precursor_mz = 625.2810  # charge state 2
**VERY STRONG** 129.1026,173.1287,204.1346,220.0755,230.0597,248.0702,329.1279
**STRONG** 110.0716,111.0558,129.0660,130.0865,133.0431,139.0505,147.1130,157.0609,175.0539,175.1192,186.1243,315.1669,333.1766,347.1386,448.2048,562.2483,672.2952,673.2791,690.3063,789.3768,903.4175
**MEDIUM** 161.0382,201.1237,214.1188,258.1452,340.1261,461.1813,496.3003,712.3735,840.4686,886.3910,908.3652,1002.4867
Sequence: C(cam)SVNVQNDEGK
Estimated confidence: secure
Chemical formula: C48H80N16O21S
Theoretical neutral mass: 1248.5405 Da
Precursor error: +5.6 ppm
Bonds covered: 9 of 10
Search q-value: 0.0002
Species: Mus musculus
Precursor neutral mass: 1248.547 Da
Residues whose order the peaks leave open: C1-S2
Assignments: 147.1130: y1 | 204.1346: y2 | 333.1766: y3 | 448.2048: y4 | 562.2483: y5 | 690.3063: y6 | 789.3768: y7 | 903.4175: y8 | 1002.4867: y9 | 248.0702: b2 | 347.1386: b3 | 461.1813: b4 | 129.1026: y1-18 | 130.0865: y1-17 | 186.1243: y2-18 | 315.1669: y3-18 | 672.2952: y6-18 | 673.2791: y6-17 | 886.3910: y8-17 | 230.0597: b2-18 | 329.1279: b3-18 | 133.0431: a1 | 220.0755: a2 | 214.1188: internal VN

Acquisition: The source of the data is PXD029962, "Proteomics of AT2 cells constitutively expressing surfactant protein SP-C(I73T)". Sample origin: Mus musculus. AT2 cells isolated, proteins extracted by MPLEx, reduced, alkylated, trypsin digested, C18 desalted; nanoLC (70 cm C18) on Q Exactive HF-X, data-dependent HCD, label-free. Experimental condition: strain: C57BL/6J; material: isolated lung alveolar type 2 cells; genotype: wild type (WT/CreERT). Proteins were cut into peptides with trypsin. Fragmentation method: HCD.